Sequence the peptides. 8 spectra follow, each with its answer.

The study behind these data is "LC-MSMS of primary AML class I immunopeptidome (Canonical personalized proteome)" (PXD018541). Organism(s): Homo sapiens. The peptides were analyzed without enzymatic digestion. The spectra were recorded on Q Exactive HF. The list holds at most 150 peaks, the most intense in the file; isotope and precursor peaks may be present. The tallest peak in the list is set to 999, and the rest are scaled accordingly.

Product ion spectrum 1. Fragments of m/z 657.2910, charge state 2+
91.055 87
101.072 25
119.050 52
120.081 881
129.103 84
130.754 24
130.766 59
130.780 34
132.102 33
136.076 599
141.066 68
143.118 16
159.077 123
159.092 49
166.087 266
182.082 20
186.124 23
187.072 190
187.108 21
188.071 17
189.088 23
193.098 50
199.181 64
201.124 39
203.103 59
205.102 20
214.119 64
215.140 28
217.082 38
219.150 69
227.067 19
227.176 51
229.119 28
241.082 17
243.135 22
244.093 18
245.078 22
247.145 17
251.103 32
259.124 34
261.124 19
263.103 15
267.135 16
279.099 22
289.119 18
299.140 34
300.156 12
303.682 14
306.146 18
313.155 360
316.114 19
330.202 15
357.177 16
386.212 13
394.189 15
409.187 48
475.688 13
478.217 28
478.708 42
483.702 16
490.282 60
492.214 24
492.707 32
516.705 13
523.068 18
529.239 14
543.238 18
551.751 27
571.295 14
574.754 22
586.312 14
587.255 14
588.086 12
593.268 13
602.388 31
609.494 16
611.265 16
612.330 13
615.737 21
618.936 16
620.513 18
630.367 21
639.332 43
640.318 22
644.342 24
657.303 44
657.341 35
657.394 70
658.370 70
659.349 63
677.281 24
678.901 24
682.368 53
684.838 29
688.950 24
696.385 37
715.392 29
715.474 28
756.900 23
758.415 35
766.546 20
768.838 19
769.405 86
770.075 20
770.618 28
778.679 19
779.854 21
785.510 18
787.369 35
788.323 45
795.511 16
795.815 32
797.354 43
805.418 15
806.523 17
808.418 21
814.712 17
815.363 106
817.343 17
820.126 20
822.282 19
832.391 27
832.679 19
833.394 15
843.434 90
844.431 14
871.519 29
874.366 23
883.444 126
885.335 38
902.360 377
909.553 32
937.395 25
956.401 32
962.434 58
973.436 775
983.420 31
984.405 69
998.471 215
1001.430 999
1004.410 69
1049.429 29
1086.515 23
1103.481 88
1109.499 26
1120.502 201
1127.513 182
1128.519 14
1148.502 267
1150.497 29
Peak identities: 166.087 y1 +F | 313.155 y2 +F | 682.368 y5 +RNV | 769.405 y6 +S | 883.444 y7 +N | 998.471 y8 +D | 1127.513 y9 +E | 187.072 b2 +GE | 316.114 b3 +E | 788.323 b7 | 902.360 b8 +N | 1001.430 b9 +V | 1148.502 b10 +F | 574.754 b10++ | 1109.499 y9-H2O | 885.335 b8-NH3 | 983.420 b9-H2O | 984.405 b9-NH3 | 492.214 b9-H2O++ | 492.707 b9-NH3++ | 159.077 a2 | 874.366 a8 | 973.436 a9 | 1120.502 a10 | 186.124 int(NV-CO) | 214.119 int(NV) | 217.082 int(ED-CO) | 219.150 int(VF-CO) | 227.067 int(ED-H2O) | 245.078 int(ED) | 247.145 int(VF) | 120.081 imm. F | 1128.519 y9 iso1
Shortlist:
1) GEEDNSRNVFF (0.99)
Species: Homo sapiens

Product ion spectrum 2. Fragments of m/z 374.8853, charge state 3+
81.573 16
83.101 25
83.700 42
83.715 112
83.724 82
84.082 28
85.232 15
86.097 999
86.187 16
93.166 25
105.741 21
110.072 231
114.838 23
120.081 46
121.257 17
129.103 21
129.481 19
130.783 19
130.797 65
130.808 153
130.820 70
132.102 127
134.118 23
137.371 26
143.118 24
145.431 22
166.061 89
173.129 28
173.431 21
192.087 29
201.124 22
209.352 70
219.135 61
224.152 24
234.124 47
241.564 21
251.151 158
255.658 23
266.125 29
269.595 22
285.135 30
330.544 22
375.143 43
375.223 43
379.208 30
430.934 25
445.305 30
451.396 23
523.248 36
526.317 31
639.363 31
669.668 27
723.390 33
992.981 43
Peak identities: 132.102 y1 +L | 219.135 y2 +S | 251.151 b2 +IH | 379.208 b3 +Q | 201.124 y2-H2O | 266.125 int(HQ) | 285.135 int(FH) | 526.317 int(KFHI) | 84.082 imm. K-NH3 | 86.097 imm. L/I | 110.072 imm. H | 120.081 imm. F
Shortlist:
1) IHQKFHISL (0.95)
Species: Homo sapiens

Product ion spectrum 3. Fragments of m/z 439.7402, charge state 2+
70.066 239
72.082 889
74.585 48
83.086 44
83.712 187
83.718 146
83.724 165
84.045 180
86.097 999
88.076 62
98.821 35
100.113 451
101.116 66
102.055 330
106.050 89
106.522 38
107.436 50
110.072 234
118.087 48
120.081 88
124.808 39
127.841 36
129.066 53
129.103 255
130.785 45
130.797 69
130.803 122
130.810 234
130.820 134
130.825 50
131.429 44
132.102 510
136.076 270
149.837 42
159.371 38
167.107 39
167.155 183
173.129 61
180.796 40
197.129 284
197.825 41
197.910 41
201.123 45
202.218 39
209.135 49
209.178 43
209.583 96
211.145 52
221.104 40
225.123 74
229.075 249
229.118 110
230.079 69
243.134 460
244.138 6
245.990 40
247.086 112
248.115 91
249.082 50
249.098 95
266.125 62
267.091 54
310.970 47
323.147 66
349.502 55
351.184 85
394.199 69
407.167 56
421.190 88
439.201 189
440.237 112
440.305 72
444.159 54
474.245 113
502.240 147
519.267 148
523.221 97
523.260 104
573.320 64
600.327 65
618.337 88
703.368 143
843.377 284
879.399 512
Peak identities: 132.102 y1 +L | 266.125 b2 +QH | 323.147 b3 +G | 519.267 b5 +PV | 618.337 b6 +V | 243.134 y2-H2O | 248.115 b2-H2O | 249.098 b2-NH3 | 502.240 b5-NH3 | 600.327 b6-H2O | 70.066 imm. P | 72.082 imm. V | 84.045 imm. E-H2O | 86.097 imm. L/I | 102.055 imm. E | 110.072 imm. H | 244.138 y2-H2O iso1
Shortlist:
1) QHGPVVEL (0.98)
Species: Homo sapiens

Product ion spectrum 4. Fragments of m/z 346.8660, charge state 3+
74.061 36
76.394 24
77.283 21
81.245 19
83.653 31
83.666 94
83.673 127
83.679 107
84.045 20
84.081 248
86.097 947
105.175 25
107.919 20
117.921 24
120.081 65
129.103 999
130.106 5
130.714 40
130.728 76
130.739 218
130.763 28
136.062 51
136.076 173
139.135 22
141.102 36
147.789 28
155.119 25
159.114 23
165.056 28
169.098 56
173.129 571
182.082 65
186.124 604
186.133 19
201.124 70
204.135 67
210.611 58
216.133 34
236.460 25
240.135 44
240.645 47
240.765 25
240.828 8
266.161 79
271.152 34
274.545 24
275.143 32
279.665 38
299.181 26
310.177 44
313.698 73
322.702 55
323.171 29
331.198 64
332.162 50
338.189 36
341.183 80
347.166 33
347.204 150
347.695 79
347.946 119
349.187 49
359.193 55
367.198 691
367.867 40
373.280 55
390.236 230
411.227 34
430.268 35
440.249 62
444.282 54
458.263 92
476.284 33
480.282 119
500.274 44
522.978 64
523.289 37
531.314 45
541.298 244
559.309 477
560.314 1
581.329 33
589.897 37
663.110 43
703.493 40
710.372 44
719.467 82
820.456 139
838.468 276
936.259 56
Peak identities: 182.082 y1 +Y | 310.177 y2 +K | 367.198 y3 +G | 480.282 y4 +I | 240.645 y4++ | 581.329 y5 +T | 710.372 y6 +E | 838.468 y7 +K | 476.284 y8++ +L | 201.124 b2 +SL | 458.263 b4 +KE | 559.309 b5 +T | 349.187 y3-H2O | 820.456 y7-H2O | 411.227 y7-NH3++ | 440.249 b4-H2O | 541.298 b5-H2O | 271.152 b5-H2O++ | 173.129 a2 | 430.268 a4 | 531.314 a5 | 186.124 int(GK) | 341.183 int(KET-H2O) | 359.193 int(KET) | 74.061 imm. T | 84.045 imm. E-H2O | 84.081 imm. K-NH3 | 86.097 imm. L/I | 136.076 imm. Y | 560.314 b5 iso1
Shortlist:
1) SLKETIGKY (0.99)
Species: Homo sapiens

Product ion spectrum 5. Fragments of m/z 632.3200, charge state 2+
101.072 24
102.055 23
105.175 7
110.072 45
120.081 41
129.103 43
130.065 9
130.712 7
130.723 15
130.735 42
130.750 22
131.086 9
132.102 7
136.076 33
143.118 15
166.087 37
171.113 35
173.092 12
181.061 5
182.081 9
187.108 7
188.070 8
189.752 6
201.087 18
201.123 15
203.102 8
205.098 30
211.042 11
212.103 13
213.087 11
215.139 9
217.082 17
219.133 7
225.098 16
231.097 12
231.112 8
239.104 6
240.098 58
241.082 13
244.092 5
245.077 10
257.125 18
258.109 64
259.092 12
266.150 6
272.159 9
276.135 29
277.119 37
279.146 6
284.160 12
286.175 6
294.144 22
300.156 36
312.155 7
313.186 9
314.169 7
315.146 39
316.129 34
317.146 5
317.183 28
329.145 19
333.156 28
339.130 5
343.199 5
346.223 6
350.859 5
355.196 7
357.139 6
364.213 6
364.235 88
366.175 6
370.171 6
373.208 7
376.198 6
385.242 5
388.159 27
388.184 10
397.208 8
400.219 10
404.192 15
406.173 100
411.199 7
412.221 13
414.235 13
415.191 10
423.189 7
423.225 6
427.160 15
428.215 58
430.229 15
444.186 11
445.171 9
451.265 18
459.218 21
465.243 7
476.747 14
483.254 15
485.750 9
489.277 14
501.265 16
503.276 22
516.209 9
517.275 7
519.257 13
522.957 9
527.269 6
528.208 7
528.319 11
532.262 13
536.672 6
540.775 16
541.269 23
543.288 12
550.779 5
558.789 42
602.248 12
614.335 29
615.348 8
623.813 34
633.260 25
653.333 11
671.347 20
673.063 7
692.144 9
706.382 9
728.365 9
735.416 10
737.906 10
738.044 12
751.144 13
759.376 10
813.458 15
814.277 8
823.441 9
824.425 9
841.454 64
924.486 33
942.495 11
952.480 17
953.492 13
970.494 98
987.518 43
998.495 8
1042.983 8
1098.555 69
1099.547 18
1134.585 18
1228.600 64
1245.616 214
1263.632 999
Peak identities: 166.087 y1 +F | 294.144 y2 +Q | 423.189 y3 +E | 503.276 y8++ | 1134.585 y9 +E | 259.092 b2 +EE | 415.191 b3 +R | 543.288 b4 +K | 671.347 b5 +Q | 728.365 b6 +G | 841.454 b7 +L | 970.494 b8 +E | 485.750 b8++ | 1098.555 b9 +Q | 276.135 y2-H2O | 277.119 y2-NH3 | 558.789 y9-H2O++ | 241.082 b2-H2O | 653.333 b5-H2O | 823.441 b7-H2O | 824.425 b7-NH3 | 412.221 b7-H2O++ | 952.480 b8-H2O | 476.747 b8-H2O++ | 540.775 b9-H2O++ | 541.269 b9-NH3++ | 102.055 a1 | 231.097 a2 | 813.458 a7 | 942.495 a8 | 623.813 prec-NH3++ | 1263.632 prec | 300.156 int(GLE) | 428.215 int(QGLE) | 101.072 imm. Q | 120.081 imm. F
Shortlist:
1) EERKQGLEQF (0.99)
Species: Homo sapiens

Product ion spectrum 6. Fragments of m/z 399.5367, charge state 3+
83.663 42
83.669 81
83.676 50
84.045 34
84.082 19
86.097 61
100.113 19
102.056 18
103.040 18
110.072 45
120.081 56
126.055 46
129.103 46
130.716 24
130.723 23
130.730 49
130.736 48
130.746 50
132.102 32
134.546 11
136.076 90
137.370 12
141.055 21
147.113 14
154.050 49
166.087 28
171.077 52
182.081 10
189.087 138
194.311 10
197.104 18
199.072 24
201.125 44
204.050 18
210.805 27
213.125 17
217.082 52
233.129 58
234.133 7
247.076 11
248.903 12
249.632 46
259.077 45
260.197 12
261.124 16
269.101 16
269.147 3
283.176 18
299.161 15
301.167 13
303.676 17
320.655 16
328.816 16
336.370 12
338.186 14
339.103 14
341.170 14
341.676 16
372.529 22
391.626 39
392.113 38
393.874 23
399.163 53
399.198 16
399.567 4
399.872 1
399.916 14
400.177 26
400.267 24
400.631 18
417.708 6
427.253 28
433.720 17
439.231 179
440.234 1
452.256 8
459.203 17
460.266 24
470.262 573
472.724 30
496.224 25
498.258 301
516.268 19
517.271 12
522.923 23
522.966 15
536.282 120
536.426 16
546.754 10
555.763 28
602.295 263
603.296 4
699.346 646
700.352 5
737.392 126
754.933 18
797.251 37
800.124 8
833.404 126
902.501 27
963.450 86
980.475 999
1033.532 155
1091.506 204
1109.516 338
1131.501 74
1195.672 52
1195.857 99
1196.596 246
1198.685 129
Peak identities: 182.081 y1 +Y | 338.186 y2 +R | 439.231 y3 +T | 602.295 y4 +Y | 699.346 y5 +P | 498.258 b4 | 249.632 b4++ | 341.170 y5-H2O++ | 197.104 b2-NH3 | 470.262 a4 | 1196.596 prec | 110.072 imm. H | 120.081 imm. F | 136.076 imm. Y | 440.234 y3 iso1 | 603.296 y4 iso1 | 700.352 y5 iso1
Shortlist:
1) GRFHPYTRY (0.99)
Species: Homo sapiens

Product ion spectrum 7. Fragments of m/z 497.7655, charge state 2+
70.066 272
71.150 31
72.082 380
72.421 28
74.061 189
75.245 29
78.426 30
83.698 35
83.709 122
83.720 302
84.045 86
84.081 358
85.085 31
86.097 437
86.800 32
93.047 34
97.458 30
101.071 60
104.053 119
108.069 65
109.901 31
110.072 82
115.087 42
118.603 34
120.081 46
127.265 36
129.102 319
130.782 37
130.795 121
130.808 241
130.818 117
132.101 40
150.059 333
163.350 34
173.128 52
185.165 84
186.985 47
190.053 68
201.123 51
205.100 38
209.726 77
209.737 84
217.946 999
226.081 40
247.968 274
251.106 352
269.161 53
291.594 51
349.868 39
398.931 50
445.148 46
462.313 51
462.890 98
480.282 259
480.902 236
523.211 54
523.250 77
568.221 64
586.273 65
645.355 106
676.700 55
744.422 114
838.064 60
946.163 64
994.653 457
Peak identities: 150.059 y1 +M | 251.106 y2 +T | 645.355 b6 | 744.422 b7 +V | 72.082 imm. V | 74.061 imm. T | 84.045 imm. Q-NH3 | 84.081 imm. K-NH3 | 86.097 imm. L/I | 101.071 imm. Q | 104.053 imm. M | 85.085 imm. K-NH3 iso1
Shortlist:
1) KTSSQLVTM (0.90)
Species: Homo sapiens

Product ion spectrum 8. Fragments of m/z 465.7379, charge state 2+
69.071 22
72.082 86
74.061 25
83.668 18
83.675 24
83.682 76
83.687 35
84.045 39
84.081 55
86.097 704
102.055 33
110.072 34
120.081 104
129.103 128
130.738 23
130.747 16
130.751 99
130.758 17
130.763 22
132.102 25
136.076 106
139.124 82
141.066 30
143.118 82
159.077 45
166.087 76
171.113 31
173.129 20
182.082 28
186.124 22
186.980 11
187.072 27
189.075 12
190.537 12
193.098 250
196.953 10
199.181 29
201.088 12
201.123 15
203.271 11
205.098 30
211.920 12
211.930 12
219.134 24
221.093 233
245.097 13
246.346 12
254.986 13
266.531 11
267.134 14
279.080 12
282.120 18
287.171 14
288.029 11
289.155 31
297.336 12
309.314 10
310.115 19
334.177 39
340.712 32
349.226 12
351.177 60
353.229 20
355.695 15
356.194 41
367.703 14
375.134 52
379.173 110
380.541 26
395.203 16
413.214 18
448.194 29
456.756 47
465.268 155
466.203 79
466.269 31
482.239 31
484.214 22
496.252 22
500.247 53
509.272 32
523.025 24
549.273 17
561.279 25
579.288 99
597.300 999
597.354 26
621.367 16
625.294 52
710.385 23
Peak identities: 132.102 y1 +L | 219.134 y2 +S | 356.194 y3 +H | 413.214 y4 +G | 500.247 y5 +S | 597.300 y6 +P | 710.385 y7 +I | 355.695 y7++ | 221.093 b2 +GY | 334.177 b3 +I | 201.123 y2-H2O | 395.203 y4-H2O | 482.239 y5-H2O | 579.288 y6-H2O | 193.098 a2 | 282.120 int(SGH) | 379.173 int(PSGH) | 466.203 int(PSGHS) | 86.097 imm. L/I | 110.072 imm. H | 136.076 imm. Y
Shortlist:
1) GYIPSGHSL (0.99)
Species: Homo sapiens